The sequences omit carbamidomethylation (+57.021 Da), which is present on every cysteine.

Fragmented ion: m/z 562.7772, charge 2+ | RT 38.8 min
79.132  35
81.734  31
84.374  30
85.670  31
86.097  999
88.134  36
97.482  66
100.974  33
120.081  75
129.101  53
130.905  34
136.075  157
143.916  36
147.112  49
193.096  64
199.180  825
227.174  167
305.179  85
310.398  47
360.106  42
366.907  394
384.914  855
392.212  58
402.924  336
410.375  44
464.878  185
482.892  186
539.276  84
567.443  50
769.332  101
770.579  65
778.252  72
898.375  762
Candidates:
1. LIEDDFSTGK (prob. 0.99)
PTMs: none
Calculated monoisotopic mass: 1123.5397 Da
Mass error: +0.1 ppm
Intensity explained: 54%
Protein's organism: Paramecium tetraurelia
Fragment assignments:
86.097 → imm(L/I)
199.180 → a2
898.375 → y8
227.174 → b2
769.332 → y7
305.179 → y3
539.276 → y5
120.081 → imm(F)
392.212 → y4
129.101 → y1-H2O
147.112 → y1

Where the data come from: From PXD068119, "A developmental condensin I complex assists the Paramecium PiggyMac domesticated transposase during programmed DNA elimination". The sample under study is from Paramecium tetraurelia. Proximity-labelled proteins separated in gel; plugs destained, reduced (DTT), alkylated (IAA), trypsin digested, ZipTip desalted; nano-LC C18 98-min gradient on Q Exactive Plus, positive mode, Top20 HCD DDA. Digestion enzyme: trypsin.